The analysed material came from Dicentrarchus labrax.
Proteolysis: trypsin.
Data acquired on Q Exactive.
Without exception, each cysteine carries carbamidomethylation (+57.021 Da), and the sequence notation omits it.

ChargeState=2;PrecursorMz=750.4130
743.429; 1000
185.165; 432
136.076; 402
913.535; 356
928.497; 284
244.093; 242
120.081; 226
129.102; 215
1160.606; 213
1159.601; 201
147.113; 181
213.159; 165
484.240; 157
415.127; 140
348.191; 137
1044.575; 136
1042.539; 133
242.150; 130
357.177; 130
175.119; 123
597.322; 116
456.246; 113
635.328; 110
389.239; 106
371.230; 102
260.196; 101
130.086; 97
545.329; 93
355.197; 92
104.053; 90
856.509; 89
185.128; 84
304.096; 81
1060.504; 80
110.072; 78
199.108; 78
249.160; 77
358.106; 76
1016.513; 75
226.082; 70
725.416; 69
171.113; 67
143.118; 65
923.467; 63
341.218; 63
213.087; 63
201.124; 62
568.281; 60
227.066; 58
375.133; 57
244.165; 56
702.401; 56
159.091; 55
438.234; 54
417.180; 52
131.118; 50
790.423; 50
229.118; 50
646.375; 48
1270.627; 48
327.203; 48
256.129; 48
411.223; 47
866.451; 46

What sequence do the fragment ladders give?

The precursor m/z of 750.4130 at charge 2+ translates to a neutral mass of 1498.811 Da.

Take water plus a proton (19.018) as the start and read the y series from the C-terminus:
y1 147.113: +128.095 = K
y2 260.196: +113.083 = L/I
y3 389.239: +129.043 = E
y(n) 545.329: +156.090 = a gap, perhaps R, or G + V
y(n) 646.375: +101.046 = T
y(n) 743.429: +97.054 = P
y(n) 856.509: +113.080 = L/I
y(n) 913.535: +57.026 = G
y(n) 1044.575: +131.040 = M
y(n) 1159.601: +115.026 = D
What remains between the final y ion and the whole peptide (MH+)? 340.22 = a gap, left open

b fragments, read from the N-terminus, starting with one proton (1.007):
b2 213.159: +212.152 = a gap, perhaps L/I + V
b3 341.218: +128.059 = Q
b4 456.246: +115.028 = D

Partial sequence: <212.152>QDMGLPT<156.090>ELK. Mass does not tell L from I, so L stands for either.

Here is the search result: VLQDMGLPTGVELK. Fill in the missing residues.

212.152 Da is VL, whose residues add up to 212.152.
156.090 Da is GV, whose residues add up to 156.090.
Whole peptide: calculated 1498.807 Da, measured 1498.811.

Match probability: 99%
Fragment matches: 147.113: y1 | 260.196: y2 | 389.239: y3 | 545.329: y5 | 646.375: y6 | 743.429: y7 | 856.509: y8 | 913.535: y9 | 1044.575: y10 | 1159.601: y11 | 213.159: b2 | 341.218: b3 | 456.246: b4 | 129.102: y1-H2O | 130.086: y1-NH3 | 371.230: y3-H2O | 725.416: y7-H2O | 1270.627: y12-NH3 | 635.328: y12-H2O 2+ | 438.234: b4-H2O | 185.165: a2 | 143.118: internal GL-CO | 171.113: internal GL | 199.108: internal PT | 201.124: internal VE-CO | 229.118: internal VE | 242.150: internal LQ | 244.093: internal QD | 256.129: internal PTG | 304.096: internal DMG | 355.197: internal PTGV | 357.177: internal LQD | 375.133: internal QDM | 417.180: internal DMGL | 484.240: internal PTGVE | 597.322: internal PTGVEL | 104.053: Imm-M | 1160.606: y11 isotope